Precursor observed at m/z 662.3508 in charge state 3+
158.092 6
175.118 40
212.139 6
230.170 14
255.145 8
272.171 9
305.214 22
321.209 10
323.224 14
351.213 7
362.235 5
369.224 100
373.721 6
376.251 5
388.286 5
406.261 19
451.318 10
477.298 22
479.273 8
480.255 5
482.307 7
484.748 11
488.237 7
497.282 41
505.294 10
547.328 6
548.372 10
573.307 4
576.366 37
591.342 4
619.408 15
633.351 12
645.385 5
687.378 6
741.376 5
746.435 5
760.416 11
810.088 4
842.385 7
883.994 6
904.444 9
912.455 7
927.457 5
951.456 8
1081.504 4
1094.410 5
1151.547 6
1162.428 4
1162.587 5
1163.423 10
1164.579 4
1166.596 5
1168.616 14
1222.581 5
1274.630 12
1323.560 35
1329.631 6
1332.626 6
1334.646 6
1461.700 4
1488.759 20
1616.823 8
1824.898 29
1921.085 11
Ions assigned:
y1 +R	175.118
y2 +P	272.171
y3 +P	369.224
y4 +Q	497.282
y8^2	484.748
b1 +(+304.21)-A	376.251
b2 +E	505.294
b3 +Q	633.351
b4 +L	746.435
b11	1488.759
b12 +Q	1616.823
y1-NH3	158.092
y2-NH3	255.145
y3-H2O	351.213
y4-H2O	479.273
y4-NH3	480.255
y8-NH3	951.456
y10-NH3	1151.547
y11-NH3	1222.581
a2	477.298
cleaved tag	305.214
Ranking:
1. (+304.21)-AEQLAAEAERDQPPR (99%)
PTMs: a TMTpro tag on the N-terminus | Mass error: +0.4 ppm | Intensity explained: 47% | Protein: Pre-mRNA-splicing factor SYF1 (Xab2, Q9DCD2) | Position in protein: 776-790 | Stretches of unproven order: A5-E7, A8-D11

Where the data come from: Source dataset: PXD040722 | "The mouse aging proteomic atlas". The specimen is from Mus musculus. Sample conditions: strain: C57BL/6J; genotype: wild type; mixed in run: ages 6, 15, 24 and 30 months. The digesting enzyme was trypsin. Acquired on Orbitrap Fusion Lumos.